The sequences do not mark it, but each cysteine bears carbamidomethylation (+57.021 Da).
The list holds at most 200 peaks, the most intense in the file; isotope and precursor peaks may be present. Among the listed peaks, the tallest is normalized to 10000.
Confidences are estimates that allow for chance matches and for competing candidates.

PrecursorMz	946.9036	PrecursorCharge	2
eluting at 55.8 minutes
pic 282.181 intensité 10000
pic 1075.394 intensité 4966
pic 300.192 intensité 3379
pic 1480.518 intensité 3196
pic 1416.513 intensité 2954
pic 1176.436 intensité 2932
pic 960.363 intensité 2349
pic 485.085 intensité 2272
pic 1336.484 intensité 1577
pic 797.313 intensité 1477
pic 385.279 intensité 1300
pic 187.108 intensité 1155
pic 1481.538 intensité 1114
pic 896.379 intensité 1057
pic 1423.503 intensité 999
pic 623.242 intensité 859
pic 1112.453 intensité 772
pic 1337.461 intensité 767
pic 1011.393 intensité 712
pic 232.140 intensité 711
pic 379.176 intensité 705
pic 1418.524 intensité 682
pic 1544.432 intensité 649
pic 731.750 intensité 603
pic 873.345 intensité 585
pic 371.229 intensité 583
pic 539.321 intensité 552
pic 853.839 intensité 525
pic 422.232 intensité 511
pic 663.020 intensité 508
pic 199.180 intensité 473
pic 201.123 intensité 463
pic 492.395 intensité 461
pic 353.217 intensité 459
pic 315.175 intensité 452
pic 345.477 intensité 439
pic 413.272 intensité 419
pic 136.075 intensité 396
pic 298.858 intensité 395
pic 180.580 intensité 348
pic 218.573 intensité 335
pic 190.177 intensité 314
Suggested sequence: VSLIGSCTN[Deamidated]SSYEDM[Oxidation]GR (99%)
PTMs: deamidation on N9 and oxidation on M15 | Elemental formula: C75H121N21O32S2 | Calculated monoisotopic mass: 1891.7928 Da | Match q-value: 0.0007 | Protein match: Aconitate hydratase, mitochondrial (mAcon2, Q8T4D6) | Position in protein: 377-393 | Species: Drosophila melanogaster | Observed mass: 1891.793 Da | Stretches of unproven order: V1-S2, S11-Y12, E13-D14, G16-R17
Fragment annotation:
* 136.08 = imm(Y)
* 187.11 = b2+
* 201.12 = internal SL
* 232.14 = y2+
* 282.18 = b3-H2O+
* 300.19 = b3+
* 315.18 = y3-CH4SO+
* 371.23 = internal SLIG
* 379.18 = y3+
* 385.28 = a4+
* 413.27 = b4+
* 539.32 = b6-H2O+
* 623.24 = y5+
* 731.75 = y13-H2O++
* 797.31 = y14++
* 853.84 = y15++
* 873.35 = y7+
* 960.36 = y8+
* 1011.39 = y9-CH4SO+
* 1075.39 = y9+
* 1176.44 = y10+
* 1336.48 = y11+
* 1423.50 = y12+
* 1480.52 = y13+

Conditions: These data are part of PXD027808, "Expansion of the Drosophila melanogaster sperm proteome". Organism(s): Drosophila melanogaster. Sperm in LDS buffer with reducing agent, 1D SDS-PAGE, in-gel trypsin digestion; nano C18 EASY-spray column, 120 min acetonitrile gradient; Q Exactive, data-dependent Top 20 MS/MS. Sample conditions: strain: w1118; material: sperm from seminal vesicles; time: 7 days old; medium: cornmeal medium. The proteins underwent trypsin digestion. MS instrument: Q Exactive.